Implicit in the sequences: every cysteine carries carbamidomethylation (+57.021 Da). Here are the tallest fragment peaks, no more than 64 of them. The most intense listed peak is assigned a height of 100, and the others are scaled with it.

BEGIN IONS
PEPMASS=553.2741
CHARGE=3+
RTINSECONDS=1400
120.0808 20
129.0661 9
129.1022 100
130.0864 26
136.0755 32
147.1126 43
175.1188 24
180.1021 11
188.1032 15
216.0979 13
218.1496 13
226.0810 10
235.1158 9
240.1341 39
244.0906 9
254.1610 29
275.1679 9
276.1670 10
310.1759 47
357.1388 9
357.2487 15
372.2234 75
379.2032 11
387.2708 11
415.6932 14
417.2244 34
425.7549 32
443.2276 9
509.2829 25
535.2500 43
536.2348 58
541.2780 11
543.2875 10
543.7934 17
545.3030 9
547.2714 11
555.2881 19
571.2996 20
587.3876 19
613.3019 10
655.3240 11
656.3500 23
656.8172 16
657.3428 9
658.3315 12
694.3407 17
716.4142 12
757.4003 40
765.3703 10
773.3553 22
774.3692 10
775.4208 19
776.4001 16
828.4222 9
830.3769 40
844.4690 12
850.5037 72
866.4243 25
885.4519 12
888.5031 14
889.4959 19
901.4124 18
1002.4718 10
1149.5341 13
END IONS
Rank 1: RPYPGSDGATFHPGAK - secure, 99%
Chemical formula: C74H108N22O22
Calculated monoisotopic mass: 1656.8009 Da
Precursor error: -0.2 ppm
Matched intensity: 53%
Bond coverage: 13 of 15
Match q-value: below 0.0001
Protein: Methyltransferase domain-containing protein (A0A7M7QCV2)
Position in protein: 870-885
Taxon: Nasonia vitripennis
Observed mass: 1656.800 Da
Stretches of unproven order: R1-P2, P4-G5
Peaks accounted for: imm(F) (120.08) | int. GA (129.07) | y1-H2O+ (129.10) | y1-NH3+ (130.09) | imm(Y) (136.08) | y1+ (147.11) | y2+ (218.15) | int. DGA (244.09) | b2+ (254.16) | y3+ (275.17) | int. PGSD (357.14) | y4+ (372.22) | y7++ (379.20) | b8++ (415.69) | b3+ (417.22) | y9++ (443.23) | y5+ (509.28) | y11-H2O++ (535.25) | p-H2O+++ (547.27) | b5+ (571.30) | y6+ (656.35) | b6+ (658.33) | y7+ (757.40) | b7+ (773.36) | b8+ (830.38) | y9+ (885.45) | b9+ (901.41) | b10+ (1002.47) | b11+ (1149.53)

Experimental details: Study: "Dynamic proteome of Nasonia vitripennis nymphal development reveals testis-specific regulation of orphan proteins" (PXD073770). The sample was sourced from Nasonia vitripennis. Cleaved with trypsin. MS/MS acquired on Q Exactive HF.